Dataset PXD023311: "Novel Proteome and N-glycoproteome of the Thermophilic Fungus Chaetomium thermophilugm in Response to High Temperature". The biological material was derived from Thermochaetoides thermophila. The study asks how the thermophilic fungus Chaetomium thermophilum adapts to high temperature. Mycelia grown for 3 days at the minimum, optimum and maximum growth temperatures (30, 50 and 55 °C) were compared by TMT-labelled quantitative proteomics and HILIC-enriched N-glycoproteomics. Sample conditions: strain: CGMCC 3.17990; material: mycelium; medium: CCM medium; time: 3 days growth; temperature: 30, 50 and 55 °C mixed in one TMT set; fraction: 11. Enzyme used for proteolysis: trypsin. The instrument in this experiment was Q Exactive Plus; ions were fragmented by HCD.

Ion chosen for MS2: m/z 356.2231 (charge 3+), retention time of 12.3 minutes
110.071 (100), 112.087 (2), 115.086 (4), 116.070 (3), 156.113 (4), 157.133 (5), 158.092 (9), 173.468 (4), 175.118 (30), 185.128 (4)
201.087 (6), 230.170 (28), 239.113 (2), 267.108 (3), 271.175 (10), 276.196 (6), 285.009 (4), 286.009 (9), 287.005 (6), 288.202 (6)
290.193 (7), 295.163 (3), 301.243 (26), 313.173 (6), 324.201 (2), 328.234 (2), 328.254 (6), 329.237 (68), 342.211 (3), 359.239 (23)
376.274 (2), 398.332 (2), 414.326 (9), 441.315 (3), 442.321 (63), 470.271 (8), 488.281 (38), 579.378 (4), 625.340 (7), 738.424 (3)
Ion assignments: y1 at 175.118 | y2 at 288.202 | y3 at 359.239 | y4 at 488.281 | y5 at 625.340 | y5²⁺ at 313.173 | y6 at 738.424 | b1 at 329.237 | b2 at 442.321 | b3 at 579.378 | b3²⁺ at 290.193 | y1-NH3 at 158.092 | y2-NH3 at 271.175 | y3-NH3 at 342.211 | y4-H2O at 470.271 | a1 at 301.243 | a2 at 414.326 | internal AL-CO at 157.133 | internal AL at 185.128 | internal EA at 201.087 | internal HE-CO at 239.113 | internal HE at 267.108 | imm(H) at 110.071 | imm(R-NH3) at 112.087 | tag ion at 230.170
Candidate: [+229.1629]-VLHEALR (likely); else [+229.1629]-VIHEALR (long shot)
Leucine and isoleucine cannot be told apart here.